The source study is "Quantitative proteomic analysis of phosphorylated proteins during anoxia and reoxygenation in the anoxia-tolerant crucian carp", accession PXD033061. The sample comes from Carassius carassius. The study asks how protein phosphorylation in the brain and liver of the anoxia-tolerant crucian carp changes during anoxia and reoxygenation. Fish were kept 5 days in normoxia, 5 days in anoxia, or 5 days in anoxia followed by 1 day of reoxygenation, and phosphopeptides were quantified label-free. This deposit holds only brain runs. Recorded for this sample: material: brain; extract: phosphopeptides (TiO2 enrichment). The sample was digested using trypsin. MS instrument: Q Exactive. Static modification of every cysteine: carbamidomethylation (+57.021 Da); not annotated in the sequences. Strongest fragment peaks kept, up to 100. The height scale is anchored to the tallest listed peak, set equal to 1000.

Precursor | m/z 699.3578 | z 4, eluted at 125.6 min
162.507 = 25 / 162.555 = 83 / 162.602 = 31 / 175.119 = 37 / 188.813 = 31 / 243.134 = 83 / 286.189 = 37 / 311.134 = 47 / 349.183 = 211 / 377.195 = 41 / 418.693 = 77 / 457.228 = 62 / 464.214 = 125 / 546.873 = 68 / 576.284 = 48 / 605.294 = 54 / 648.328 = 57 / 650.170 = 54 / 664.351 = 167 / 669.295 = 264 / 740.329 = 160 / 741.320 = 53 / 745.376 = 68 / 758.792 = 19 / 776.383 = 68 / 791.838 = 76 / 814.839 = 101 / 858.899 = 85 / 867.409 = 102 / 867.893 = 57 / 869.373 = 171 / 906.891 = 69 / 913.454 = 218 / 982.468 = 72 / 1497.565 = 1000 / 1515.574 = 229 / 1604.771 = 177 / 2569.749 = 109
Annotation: y1 = 175.119 | y3 = 349.183 | b3-NH3 = 377.195 | y8^2 = 457.228 | y4 = 464.214 | y6 = 648.328 | y13^2 = 745.376 | y7 = 776.383 | y15-NH3^2 = 858.899 | y15^2 = 867.409 | y8 = 913.454 | y14 = 1604.771
Candidates, best first:
- KHQILEQALEDYAQTIHQLAN[+0.9840]SSR, probability 90%
Modified residues: deamidation on N21
Share of listed intensity explained: 28%
Bond coverage: 9 of 23
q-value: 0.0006
Observed mass: 2793.402 Da